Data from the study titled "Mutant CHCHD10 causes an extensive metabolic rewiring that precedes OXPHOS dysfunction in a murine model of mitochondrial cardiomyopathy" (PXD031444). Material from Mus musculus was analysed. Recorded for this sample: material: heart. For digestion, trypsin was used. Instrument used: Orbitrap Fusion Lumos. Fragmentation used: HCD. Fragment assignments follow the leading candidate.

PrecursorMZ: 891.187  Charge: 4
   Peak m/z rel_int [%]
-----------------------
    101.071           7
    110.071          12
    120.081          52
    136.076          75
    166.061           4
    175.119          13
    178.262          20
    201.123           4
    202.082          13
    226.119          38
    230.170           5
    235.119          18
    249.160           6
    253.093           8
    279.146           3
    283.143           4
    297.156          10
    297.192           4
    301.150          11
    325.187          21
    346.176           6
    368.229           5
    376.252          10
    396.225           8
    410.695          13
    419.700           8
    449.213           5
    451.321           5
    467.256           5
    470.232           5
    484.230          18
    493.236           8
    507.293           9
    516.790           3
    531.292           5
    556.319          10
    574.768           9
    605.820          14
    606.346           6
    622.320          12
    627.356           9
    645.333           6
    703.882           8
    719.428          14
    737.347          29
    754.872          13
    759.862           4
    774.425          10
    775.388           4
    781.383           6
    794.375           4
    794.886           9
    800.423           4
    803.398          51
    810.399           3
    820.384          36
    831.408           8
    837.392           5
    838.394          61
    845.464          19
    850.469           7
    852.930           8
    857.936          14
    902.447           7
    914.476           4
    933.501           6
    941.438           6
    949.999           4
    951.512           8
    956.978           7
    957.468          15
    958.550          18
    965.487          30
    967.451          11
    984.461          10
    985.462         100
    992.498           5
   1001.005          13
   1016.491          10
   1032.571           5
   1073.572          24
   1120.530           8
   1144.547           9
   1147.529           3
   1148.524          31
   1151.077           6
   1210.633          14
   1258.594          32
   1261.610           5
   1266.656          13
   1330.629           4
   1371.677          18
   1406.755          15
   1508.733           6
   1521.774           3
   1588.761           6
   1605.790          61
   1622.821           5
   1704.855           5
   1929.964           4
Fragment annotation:
175.12: y1 +R
531.29: y4 +NLE
645.33: y5 +N
831.41: y6 +W
902.45: y7 +A
1016.49: y8 +N
1144.55: y9 +Q
1258.59: y10 +N
1371.68: y11 +L
1508.73: y12 +H
754.87: y12(2+)
1605.79: y13 +P
803.40: y13(2+)
1704.86: y14 +V
852.93: y14(2+)
1929.96: y16 +PQ
965.49: y16(2+)
1001.01: y17(2+) +A
1151.08: y20(2+) +SNV
376.25: b1 +[TMTpro]-A
507.29: b2 +M
622.32: b3 +D
737.35: b4 +D
838.39: b5 +T
985.46: b6 +F
1148.52: b7 +Y
1261.61: b8 +L
1588.76: y13-NH3
794.89: y13-NH3(2+)
956.98: y16-NH3(2+)
992.50: y17-NH3(2+)
820.38: b5-H2O
967.45: b6-H2O
1330.63: b9-H2O
810.40: a5
957.47: a6
1120.53: a7
201.12: internal LS
202.08: internal SN
226.12: internal PQ
235.12: internal PH
283.14: internal SNV-H2O
297.16: internal APQ
301.15: internal SNV
325.19: internal PQV
396.23: internal VAPQ
470.23: internal LNQN
101.07: immonium Q
110.07: immonium H
120.08: immonium F
136.08: immonium Y
Top hit: [TMTpro]-AMDDTFYLSNVAPQVPHLNQNAWNNLER
Assignment confidence: 0.90
Alternative assignments: none
Calculated monoisotopic mass: 3560.7431 Da
Explained intensity: 70%
Cleavages seen: 22 of 27
Observed mass: 3560.719 Da
Stretches of unproven order: S9-V11, P13-Q14, N25-E27
Likely co-fragmented peptide: [TMTpro]-AETLMTVTDPVHDIAFAPNLGR, 3+, precursor 891.47. Ions: y5 556.32, b3 606.35, y6 627.36, b4 719.43, y7 774.43, y8 845.46, b5 850.47, b6 951.51, y9 958.55, y10 1073.57, y11 1210.63, b9 1266.66, y13 1406.76, y14 1521.77, y15 1622.82